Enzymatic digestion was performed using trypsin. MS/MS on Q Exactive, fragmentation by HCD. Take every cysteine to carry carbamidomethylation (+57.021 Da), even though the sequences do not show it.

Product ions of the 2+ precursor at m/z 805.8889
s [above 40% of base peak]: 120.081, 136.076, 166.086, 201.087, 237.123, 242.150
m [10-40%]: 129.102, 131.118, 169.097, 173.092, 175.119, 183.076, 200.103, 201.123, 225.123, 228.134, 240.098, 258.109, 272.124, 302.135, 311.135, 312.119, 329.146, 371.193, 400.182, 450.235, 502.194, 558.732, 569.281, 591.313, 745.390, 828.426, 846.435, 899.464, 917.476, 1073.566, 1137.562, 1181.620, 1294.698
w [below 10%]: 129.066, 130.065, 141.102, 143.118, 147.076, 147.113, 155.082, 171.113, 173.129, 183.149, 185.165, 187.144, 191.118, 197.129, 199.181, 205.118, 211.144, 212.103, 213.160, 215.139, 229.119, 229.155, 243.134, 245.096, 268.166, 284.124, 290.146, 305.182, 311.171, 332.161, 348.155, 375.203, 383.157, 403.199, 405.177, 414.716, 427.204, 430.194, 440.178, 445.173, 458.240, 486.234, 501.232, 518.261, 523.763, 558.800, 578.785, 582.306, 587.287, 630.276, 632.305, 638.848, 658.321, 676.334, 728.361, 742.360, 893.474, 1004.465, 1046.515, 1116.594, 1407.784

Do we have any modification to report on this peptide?
Nope.

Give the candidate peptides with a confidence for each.
LQEFGGLTAEQAEAF (0.99)

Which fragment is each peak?
y1 166.09 | y2 237.12 | b2 242.15 | b3 371.19 | b4 518.26 | b6 632.31 | b7 745.39 | b8 846.44 | b9 917.48 | b10 1046.52 | y3-H2O 348.16 | b2-NH3 225.12 | b4-NH3 501.23 | b7-NH3 728.36 | b8-H2O 828.43 | b9-H2O 899.46 | int GGL 228.13 | int AEA 272.12 | int TAE-H2O 284.12 | int TAE 302.14 | int AEQ-H2O 311.14 | int AEQ 329.15 | int FGGL 375.20 | int AEQA 400.18 | int QEF 405.18 | int TAEQ 430.19 | imm. F 120.08

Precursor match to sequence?
That is an error of +0.5 ppm, since the calculated m/z is 805.8885.

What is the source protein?
Ig domain protein (Cthe_2348, A3DHX1, Acetivibrio thermocellus), residues 160 to 174.

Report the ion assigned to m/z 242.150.
At m/z 242.150 the ion is b2, which denotes the first 2 residues (LQ), charge 1+.